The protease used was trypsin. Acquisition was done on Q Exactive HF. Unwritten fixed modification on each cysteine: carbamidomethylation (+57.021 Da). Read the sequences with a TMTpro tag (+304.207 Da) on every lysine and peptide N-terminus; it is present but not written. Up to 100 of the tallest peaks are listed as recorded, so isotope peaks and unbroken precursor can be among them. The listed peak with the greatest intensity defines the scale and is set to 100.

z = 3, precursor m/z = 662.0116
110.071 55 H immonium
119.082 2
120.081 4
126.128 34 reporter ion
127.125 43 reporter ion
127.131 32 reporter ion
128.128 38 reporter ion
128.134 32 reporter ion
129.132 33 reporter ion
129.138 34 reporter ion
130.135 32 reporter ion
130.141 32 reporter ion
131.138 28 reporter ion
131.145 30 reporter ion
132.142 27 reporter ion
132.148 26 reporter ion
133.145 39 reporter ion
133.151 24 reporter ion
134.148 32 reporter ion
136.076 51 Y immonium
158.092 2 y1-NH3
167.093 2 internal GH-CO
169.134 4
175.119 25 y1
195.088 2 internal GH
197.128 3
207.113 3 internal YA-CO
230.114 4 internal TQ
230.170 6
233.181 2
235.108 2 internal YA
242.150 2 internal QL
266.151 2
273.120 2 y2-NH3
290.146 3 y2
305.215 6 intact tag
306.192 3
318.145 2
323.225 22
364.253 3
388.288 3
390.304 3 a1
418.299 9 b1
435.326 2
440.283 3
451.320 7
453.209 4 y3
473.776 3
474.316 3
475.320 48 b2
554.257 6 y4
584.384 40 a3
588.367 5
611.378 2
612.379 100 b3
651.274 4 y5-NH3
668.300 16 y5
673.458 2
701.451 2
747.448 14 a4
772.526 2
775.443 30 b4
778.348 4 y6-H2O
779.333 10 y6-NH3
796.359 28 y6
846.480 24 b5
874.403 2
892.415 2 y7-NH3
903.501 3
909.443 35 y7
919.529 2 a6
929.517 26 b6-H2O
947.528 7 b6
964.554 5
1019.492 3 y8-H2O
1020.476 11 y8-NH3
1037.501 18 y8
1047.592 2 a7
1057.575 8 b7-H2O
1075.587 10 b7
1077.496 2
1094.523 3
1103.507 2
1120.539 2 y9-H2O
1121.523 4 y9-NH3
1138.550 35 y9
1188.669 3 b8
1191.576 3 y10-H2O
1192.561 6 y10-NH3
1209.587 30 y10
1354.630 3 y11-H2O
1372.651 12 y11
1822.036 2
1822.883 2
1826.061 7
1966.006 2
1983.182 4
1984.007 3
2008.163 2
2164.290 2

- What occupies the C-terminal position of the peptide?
  R, arginine.

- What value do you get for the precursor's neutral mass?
  (m/z − 1.00728) × 3 = 1983.013 Da.

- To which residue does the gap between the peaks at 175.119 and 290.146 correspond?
  gap=115.027; residue=aspartate (D); residue mass=115.027

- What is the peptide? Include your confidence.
  LGHYATQLQNTYDR (confidence 99%)